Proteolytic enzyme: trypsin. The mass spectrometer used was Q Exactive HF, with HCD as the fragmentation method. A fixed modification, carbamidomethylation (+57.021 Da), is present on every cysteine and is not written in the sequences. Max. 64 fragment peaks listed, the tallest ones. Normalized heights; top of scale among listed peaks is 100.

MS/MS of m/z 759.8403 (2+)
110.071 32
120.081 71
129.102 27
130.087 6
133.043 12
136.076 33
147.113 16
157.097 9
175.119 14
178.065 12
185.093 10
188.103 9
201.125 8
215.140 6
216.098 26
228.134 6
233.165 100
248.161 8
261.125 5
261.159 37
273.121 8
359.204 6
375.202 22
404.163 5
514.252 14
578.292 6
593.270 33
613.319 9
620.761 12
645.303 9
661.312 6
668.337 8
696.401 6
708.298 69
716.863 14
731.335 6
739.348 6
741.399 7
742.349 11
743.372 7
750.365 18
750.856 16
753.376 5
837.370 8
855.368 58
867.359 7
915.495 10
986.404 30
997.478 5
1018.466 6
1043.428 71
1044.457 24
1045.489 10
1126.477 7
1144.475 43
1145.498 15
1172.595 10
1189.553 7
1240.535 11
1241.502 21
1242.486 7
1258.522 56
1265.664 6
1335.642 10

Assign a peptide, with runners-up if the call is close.
* FINTGMFDGCQTK | secure

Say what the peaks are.
147.113 = y1 | 248.161 = y2 | 593.270 = y5 | 708.298 = y6 | 855.368 = y7 | 986.404 = y8 | 1043.428 = y9 | 1144.475 = y10 | 1258.522 = y11 | 261.159 = b2 | 375.202 = b3 | 129.102 = y1-H2O | 130.087 = y1-NH3 | 1126.477 = y10-H2O | 1241.502 = y11-NH3 | 620.761 = y11-H2O++ | 233.165 = a2 | 188.103 = int(NT-CO) | 216.098 = int(NT) | 228.134 = int(IN) | 273.121 = int(NTG) | 120.081 = imm(F) | 133.043 = imm(C(cam))

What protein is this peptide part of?
Synenkephalin (F2P81_001138, A0A6A4TQH0), residues 497 to 509 (not unique: other genes encoding it, 2).